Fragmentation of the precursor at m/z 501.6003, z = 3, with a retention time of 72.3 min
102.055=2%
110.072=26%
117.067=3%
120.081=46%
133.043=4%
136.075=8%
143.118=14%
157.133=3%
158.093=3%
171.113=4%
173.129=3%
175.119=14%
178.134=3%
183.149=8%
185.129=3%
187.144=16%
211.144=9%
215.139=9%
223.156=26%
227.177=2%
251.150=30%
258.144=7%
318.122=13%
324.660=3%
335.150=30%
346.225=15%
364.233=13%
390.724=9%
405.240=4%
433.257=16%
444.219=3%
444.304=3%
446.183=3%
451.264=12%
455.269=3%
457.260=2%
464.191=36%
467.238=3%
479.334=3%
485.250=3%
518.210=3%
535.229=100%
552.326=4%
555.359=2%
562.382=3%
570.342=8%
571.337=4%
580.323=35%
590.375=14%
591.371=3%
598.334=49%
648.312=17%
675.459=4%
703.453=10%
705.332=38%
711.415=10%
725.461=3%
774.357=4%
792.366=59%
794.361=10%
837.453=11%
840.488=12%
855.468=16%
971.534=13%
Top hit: HILSFLSGLAEC[Carbamidomethyl]R - 0.99
Mods: carbamidomethylation on C12 | Precursor error: +5.3 ppm | Share of listed intensity explained: 81% | Bond coverage: 11 of 12 | Source protein: Stonin-2 (STON2, Q8WXE9) | Protein's organism: Homo sapiens | Neutral mass: 1501.779 Da | Order not fixed by the main ion series: H1-I2
Ions assigned: imm. E at 102.055 | imm. H at 110.072 | imm. F at 120.081 | imm. C(cam) at 133.043 | int GL-CO at 143.118 | int LA-CO at 157.133 | y1-NH3 at 158.093 | int GL at 171.113 | y1 at 175.119 | int LA at 185.129 | a2 at 223.156 | int IL at 227.177 | b2 at 251.150 | int LSG at 258.144 | y2-NH3 at 318.122 | y5 2+ at 324.660 | y2 at 335.150 | b3-H2O at 346.225 | b3 at 364.233 | b7-H2O 2+ at 390.724 | b4-H2O at 433.257 | y8-H2O 2+ at 444.219 | y3-H2O at 446.183 | b4 at 451.264 | y3 at 464.191 | y4 at 535.229 | a5 at 570.342 | b5-H2O at 580.323 | b5 at 598.334 | y5 at 648.312 | y6 at 705.332 | b6 at 711.415 | y7-H2O at 774.357 | y7 at 792.366 | b8-H2O at 837.453 | b8 at 855.468

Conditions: The material is from Homo sapiens. Sample details: extract: diGly (K-epsilon-GG) ubiquitin remnant enrichment; method: triplex SILAC (light/medium/heavy), basic reversed-phase fractionation, Q Exactive; silac mix: light DMSO, medium lenalidomide 1 uM, heavy lenalidomide 10 uM; fraction: 4. Precursor fragmentation: HCD.